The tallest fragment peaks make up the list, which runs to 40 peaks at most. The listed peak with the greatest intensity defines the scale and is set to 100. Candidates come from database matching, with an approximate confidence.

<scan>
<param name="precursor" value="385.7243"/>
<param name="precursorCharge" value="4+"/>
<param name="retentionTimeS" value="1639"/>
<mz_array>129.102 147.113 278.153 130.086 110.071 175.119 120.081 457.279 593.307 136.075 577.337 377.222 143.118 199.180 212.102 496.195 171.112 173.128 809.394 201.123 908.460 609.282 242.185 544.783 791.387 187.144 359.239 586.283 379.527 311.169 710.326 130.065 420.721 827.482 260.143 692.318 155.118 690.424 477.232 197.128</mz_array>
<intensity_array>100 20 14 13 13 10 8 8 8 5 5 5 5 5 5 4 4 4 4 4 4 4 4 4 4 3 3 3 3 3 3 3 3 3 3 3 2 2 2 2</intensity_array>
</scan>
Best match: ILKPTC[+57.0215]HITVVMK
Match confidence: 0.99
Modifications: carbamidomethylation on C6
Chemical formula: C69H122N18O17S2
Calculated mass: 1538.8677 Da
Precursor error: +0.3 ppm
Intensity explained: 67%
Cleavages seen: 8 of 12
Matched peaks: 129.102 [y1-H2O] | 147.113 [y1] | 278.153 [y2] | 130.086 [y1-NH3] | 110.071 [H immonium] | 593.307 [y10(2+)] | 577.337 [y5] | 377.222 [y3] | 199.180 [a2] | 496.195 [internal PTC[+57.0215]H] | 609.282 [internal PTC[+57.0215]HI] | 544.783 [y9(2+)] | 710.326 [internal PTC[+57.0215]HIT] | 827.482 [y7] | 260.143 [y2-H2O] | 690.424 [y6]

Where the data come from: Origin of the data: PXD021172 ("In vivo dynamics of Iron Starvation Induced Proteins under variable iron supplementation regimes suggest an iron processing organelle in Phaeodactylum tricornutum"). Source species: Phaeodactylum tricornutum. Sample details: material: cells. Enzymatic digestion was performed using trypsin. MS/MS acquired on Q Exactive Plus.